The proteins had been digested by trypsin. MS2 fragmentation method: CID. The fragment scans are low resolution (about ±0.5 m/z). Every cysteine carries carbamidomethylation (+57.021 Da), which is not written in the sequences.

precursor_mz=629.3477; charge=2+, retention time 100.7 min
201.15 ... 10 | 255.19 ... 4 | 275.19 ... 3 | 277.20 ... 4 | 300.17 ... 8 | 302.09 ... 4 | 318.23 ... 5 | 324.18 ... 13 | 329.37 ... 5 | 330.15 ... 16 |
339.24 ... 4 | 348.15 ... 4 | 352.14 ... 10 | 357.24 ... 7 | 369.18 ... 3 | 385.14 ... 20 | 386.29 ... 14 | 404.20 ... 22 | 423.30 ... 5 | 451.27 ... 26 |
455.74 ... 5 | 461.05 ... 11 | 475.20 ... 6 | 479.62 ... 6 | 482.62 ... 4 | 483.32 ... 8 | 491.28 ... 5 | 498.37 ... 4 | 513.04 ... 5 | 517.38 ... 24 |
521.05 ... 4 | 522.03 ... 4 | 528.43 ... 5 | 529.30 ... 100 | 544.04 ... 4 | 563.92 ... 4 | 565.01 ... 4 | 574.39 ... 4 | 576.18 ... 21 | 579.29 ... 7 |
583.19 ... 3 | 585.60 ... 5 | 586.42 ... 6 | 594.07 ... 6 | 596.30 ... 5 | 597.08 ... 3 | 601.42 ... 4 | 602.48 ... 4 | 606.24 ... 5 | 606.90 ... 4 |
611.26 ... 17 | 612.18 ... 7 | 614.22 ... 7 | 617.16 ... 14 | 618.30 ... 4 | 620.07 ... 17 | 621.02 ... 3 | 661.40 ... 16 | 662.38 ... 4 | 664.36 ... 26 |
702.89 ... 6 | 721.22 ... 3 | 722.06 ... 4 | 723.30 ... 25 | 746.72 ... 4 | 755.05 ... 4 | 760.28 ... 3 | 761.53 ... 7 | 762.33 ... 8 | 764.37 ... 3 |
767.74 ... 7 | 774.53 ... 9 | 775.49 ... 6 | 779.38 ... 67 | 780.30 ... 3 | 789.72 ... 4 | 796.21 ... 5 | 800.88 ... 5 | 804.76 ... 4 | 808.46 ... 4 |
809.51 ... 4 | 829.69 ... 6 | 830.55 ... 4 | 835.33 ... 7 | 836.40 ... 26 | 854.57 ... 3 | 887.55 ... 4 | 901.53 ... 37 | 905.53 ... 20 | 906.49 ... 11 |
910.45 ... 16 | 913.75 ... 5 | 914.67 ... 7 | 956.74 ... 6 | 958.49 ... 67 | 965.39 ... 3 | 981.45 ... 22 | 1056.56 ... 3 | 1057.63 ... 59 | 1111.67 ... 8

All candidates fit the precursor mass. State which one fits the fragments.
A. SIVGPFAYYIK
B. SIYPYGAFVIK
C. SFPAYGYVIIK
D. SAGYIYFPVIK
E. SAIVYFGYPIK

Selected: A, SIVGPFAYYIK. Per candidate, the matched b and y ions number 17 for A, 6 for B, 3 for C, 4 for D and 5 for E.

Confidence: secure, 99%
Ion assignments: b2 201.15, b3 300.17, b4-H2O 339.24, b4 357.24, y3 423.30, y7^2 451.27, y9^2 529.30, y4 586.42, b6 601.42, b8 835.33, y7 901.53, y8 958.49, y9 1057.63, b10 1111.67